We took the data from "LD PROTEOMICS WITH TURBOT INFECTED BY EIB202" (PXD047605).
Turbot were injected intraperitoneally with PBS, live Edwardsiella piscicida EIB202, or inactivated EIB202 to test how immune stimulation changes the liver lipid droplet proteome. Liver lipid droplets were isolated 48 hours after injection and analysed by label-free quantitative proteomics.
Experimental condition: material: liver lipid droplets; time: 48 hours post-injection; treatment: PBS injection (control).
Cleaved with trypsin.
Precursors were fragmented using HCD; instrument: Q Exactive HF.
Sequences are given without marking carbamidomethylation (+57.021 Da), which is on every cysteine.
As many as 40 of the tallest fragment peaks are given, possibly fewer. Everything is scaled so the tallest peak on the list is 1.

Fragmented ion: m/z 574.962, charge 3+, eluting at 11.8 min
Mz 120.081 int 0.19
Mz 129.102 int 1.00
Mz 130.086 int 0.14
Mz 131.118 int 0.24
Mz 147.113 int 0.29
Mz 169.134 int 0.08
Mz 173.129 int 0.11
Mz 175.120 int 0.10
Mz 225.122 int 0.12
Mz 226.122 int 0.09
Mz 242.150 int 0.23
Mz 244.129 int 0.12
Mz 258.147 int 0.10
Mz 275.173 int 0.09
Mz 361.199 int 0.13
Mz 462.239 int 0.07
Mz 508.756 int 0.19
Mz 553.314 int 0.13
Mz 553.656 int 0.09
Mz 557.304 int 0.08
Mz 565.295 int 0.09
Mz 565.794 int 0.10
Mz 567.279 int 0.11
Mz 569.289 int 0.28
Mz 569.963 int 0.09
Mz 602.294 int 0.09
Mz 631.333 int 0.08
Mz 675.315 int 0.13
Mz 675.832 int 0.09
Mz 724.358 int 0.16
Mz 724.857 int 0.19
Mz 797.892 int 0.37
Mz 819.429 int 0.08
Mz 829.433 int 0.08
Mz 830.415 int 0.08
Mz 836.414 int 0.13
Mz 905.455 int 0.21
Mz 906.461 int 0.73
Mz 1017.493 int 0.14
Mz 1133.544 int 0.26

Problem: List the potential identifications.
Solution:
1. KFADKPEAGEEFVQK (99%)

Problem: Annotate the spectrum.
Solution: y1 +K at 147.113, y2 +Q at 275.173, y7 at 836.414, y10 +PEA at 1133.544, y10^2+ at 567.279, y11^2+ +K at 631.333, y13^2+ +AD at 724.358, y14^2+ +F at 797.892, b4 at 462.239, b12^2+ at 675.315, b13^2+ +V at 724.857, y1-H2O at 129.102, y1-NH3 at 130.086, y2-NH3 at 258.147, precursor-NH3^3+ at 569.289, imm F at 120.081

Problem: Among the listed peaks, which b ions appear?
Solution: b4, b12 and b13.

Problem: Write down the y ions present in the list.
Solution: y1, y2, y7, y10, y11, y13 and y14.

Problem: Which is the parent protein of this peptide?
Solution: Cytochrome P450 2U1 (F2P81_010187, A0A6A4STM6), residues 636 to 650 (not unique: other genes encoding it, 2).

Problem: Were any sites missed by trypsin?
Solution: Number missed: 1, directly after K1.